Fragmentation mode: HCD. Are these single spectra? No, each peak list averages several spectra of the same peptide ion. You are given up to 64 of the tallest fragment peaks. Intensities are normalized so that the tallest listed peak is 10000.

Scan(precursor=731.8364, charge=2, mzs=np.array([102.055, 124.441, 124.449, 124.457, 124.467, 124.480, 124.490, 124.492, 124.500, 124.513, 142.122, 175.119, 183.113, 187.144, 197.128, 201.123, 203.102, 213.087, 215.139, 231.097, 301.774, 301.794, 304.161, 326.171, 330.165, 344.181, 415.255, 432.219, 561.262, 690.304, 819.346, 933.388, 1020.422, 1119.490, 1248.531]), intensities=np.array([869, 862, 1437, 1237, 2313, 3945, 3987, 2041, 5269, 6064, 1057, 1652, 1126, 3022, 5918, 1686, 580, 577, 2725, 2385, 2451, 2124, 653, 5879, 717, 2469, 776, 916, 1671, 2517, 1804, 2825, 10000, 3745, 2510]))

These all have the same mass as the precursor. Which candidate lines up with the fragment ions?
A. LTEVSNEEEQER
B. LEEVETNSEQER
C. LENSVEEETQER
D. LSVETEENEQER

A = LTEVSNEEEQER.

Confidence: 99%
Peak annotations: 1020.422 is y8+ | 197.128 is b2-H2O+ | 326.171 is b3-H2O+ | 1119.490 is y9+ | 187.144 is a2+ | 933.388 is y7+ | 215.139 is b2+ | 690.304 is y5+ | 1248.531 is y10+ | 344.181 is b3+ | 231.097 is internal TE | 819.346 is y6+ | 561.262 is y4+ | 175.119 is y1+ | 432.219 is y3+ | 102.055 is imm(E) | 330.165 is internal TEV | 304.161 is y2+ | 203.102 is internal TE-CO | 213.087 is internal TE-H2O